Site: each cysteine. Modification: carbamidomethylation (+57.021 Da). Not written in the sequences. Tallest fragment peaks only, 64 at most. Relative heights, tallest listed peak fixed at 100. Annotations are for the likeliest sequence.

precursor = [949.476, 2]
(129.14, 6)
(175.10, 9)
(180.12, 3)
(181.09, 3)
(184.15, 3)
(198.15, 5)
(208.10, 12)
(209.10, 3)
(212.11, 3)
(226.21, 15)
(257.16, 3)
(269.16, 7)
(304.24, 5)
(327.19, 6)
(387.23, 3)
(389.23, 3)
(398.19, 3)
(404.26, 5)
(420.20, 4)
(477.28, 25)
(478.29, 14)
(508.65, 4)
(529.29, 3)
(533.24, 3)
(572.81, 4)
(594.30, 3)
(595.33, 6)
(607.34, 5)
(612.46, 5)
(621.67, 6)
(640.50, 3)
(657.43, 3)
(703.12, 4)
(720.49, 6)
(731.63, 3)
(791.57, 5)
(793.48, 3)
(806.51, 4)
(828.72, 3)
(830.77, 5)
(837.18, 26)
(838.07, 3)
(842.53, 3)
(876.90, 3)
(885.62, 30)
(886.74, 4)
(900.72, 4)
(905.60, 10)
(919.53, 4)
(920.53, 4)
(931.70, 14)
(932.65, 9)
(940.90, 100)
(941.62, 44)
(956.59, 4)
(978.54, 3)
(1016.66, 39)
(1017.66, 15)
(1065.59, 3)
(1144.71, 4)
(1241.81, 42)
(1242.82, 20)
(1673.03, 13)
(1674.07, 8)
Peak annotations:
- y1 +R, 175.10
- y2 +E, 304.24
- y5 +ESS, 607.34
- y6 +L, 720.49
- y7 +A, 791.57
- y8 +Q, 919.53
- y9 +P, 1016.66
- y10 +K, 1144.71
- y11 +P, 1241.81
- y11(2+), 621.67
- y12(2+) +Y, 703.12
- y13(2+) +G, 731.63
- y15 +PN, 1673.03
- y15(2+), 837.18
- y16(2+) +P, 885.62
- b2 +QP, 226.21
- b6, 657.43
- y11-18(2+), 612.46
- b2-18, 208.10
- b4-17, 420.20
- b5-17, 477.28
- b6-17, 640.50
- a2, 198.15
- precursor-18(2+), 940.90
- y9+i, 1017.66
- y11+i, 1242.82
- y15+i, 1674.07
Ranking:
1) QPPNGYPKPQALESSER [very high, 99%]
Modifications: none | Theoretical neutral mass: 1896.9330 Da | Explained intensity: 66% | Cleavages seen: 13 of 16 | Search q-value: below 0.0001 | Organism: Toxoplasma gondii | Precursor neutral mass: 1896.937 Da

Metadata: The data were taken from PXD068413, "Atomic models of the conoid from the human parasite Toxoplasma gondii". Organism of origin: Toxoplasma gondii. Enzyme used for proteolysis: trypsin. Recorded on Orbitrap Eclipse. MS2 resolution: low (0.5 m/z tolerance).